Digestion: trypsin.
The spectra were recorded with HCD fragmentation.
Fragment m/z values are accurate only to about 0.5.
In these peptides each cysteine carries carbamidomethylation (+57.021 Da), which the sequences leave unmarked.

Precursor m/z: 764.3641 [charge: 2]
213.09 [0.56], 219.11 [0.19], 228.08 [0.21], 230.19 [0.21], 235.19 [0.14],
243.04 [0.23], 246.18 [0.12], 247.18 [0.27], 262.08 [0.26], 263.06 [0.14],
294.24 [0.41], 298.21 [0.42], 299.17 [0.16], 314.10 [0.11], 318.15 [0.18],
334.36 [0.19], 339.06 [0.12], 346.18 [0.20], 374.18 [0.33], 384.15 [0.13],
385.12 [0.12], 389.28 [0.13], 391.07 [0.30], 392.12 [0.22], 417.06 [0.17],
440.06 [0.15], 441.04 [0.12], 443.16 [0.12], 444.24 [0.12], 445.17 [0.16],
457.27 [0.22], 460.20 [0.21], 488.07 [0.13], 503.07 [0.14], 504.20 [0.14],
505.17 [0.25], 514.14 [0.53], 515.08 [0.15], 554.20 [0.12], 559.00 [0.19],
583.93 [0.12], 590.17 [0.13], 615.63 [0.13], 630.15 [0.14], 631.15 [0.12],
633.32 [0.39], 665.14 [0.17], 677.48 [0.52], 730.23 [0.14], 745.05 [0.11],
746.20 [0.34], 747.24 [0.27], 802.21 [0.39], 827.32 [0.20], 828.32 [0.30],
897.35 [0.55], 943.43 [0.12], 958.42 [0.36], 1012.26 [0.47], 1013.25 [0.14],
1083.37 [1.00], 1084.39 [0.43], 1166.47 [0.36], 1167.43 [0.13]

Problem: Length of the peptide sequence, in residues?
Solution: Peptide length = 13 residues.

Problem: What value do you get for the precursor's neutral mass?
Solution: Mass (neutral) 1526.714 Da, computed as (m/z − 1.00728) × 2.

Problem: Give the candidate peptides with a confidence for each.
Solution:
- VVVM(ox)ADGYYGYFK 99%

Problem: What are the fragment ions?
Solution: 1083.37 = y9, 897.35 = y7, 514.14 = y4, 677.48 = y5, 1012.26 = y8, 1084.39 = y9 M+1, 298.21 = b3, 294.24 = y2, 457.27 = y3, 445.17 = b4, 515.08 = y4 M+1, 1013.25 = y8 M+1

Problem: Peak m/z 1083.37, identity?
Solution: mz=1083.37; ion=y9; description=the last 9 residues (ADGYYGYFK), charge 1+